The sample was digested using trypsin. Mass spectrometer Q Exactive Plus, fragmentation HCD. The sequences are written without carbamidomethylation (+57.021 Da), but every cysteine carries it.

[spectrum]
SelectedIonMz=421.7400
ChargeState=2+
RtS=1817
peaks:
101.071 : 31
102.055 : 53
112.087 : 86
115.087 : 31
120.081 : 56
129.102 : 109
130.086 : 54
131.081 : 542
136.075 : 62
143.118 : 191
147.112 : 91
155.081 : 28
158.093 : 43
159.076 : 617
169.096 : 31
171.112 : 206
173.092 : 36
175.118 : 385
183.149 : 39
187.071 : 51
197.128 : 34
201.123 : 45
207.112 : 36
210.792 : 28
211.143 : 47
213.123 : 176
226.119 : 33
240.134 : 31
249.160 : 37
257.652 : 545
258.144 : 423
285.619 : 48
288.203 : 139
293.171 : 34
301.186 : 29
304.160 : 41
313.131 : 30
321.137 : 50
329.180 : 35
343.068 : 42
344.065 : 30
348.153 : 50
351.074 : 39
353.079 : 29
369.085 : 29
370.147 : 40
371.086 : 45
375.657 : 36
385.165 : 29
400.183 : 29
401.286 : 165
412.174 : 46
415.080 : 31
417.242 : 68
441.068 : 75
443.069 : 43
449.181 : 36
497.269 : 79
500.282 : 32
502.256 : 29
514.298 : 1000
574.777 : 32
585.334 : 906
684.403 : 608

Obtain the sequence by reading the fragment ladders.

The neutral mass calculated from the precursor m/z 421.7400 and charge 2+ is 841.465 Da.

y-ion ladder, read starting at the C-terminus, from H2O plus a proton (19.018):
y1 175.118: +156.100 = R
y2 304.160: +129.042 = E
y3 417.242: +113.082 = L/I
y4 514.298: +97.056 = P
y5 585.334: +71.036 = A
y6 684.403: +99.069 = V
From the last y ion to the whole peptide (MH+): 158.07 = a gap, perhaps A + S, or G + T

b series, N-terminal end first, starting from the mass of a proton (1.007):
b2 159.076: +158.069 = a gap, perhaps A + S, or G + T
b3 258.144: +99.068 = V
b4 329.180: +71.036 = A

Together the steps give {158.069}VAPLER, with each open stretch written as its mass. L = Leu or Ile.

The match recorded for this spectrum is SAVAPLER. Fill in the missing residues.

SA accounts for the 158.069 gap (calc. 158.069).
Its calculated mass is 841.466 Da, and the precursor gives 841.465.

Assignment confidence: 99%
Annotated peaks: y1 = 175.118, y2 = 304.160, y3 = 417.242, y4 = 514.298, y4^2 = 257.652, y5 = 585.334, y5^2 = 293.171, y6 = 684.403, b2 = 159.076, b3 = 258.144, b4 = 329.180, y1-NH3 = 158.093, y4-NH3 = 497.269, b3-H2O = 240.134, a2 = 131.081, a4 = 301.186, int(AV-CO) = 143.118, int(AP) = 169.096, int(AV) = 171.112, int(PL-CO) = 183.149, int(PL) = 211.143, imm(E) = 102.055, imm(R-NH3) = 112.087